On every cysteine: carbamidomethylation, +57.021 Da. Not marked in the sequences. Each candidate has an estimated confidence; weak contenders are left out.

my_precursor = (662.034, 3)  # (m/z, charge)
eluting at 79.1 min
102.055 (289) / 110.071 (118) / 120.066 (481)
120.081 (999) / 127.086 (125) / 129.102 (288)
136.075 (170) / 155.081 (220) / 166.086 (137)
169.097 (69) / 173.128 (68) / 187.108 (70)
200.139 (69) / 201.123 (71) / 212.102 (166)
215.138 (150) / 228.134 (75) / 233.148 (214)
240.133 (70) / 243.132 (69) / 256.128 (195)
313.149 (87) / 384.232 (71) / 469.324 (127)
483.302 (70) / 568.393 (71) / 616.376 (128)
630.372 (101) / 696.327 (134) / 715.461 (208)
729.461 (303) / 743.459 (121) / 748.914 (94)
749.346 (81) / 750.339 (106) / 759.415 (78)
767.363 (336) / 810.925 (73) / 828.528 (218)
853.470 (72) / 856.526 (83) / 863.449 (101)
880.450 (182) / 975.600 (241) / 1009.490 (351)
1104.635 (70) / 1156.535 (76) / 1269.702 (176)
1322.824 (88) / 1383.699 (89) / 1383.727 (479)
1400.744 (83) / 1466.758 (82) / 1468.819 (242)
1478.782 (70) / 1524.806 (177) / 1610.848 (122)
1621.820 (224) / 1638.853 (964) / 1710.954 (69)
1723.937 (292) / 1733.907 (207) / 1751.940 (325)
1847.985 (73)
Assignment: GPTPNTGAALEFVLRNILT (prob. 99%)
Mods: none | Formula: C89H146N24O27 | Theoretical neutral mass: 1983.0789 Da | Matched intensity: 69% | Bonds covered: 13 of 18 | From protein: Collagen alpha-3(VI) chain (Col6a3, E9PWQ3) | Residues: 1100-1118 | Neutral mass: 1983.080 Da
What each peak is:
102.055 y1-H2O
120.066 y1
120.081 Imm-F
127.086 a2
155.081 b2
212.102 internal PN
215.138 y2-H2O
228.134 a3
233.148 y2
243.132 internal LE
256.128 b3
313.149 internal TPN
384.232 internal LRN
483.302 internal VLRN
616.376 y5
696.327 b8
729.461 y6
749.346 b9-H2O
750.339 b9-NH3
767.363 b9
810.925 b16-H2O++
828.528 y7
880.450 b10
975.600 y8
1009.490 b11
1104.635 y9
1524.806 b15
1610.848 a16
1621.820 b16-NH3
1638.853 b16
1710.954 y16-H2O
1723.937 a17
1733.907 b17-H2O
1751.940 b17
1847.985 b18-NH3

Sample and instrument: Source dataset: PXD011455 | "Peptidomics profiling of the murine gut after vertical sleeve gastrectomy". The sample is from Mus musculus. Sample details: extract: 80% acetonitrile supernatant, HLB solid phase extraction, reduced and alkylated peptides. Measurement was carried out with no protease digestion. MS used: Q Exactive.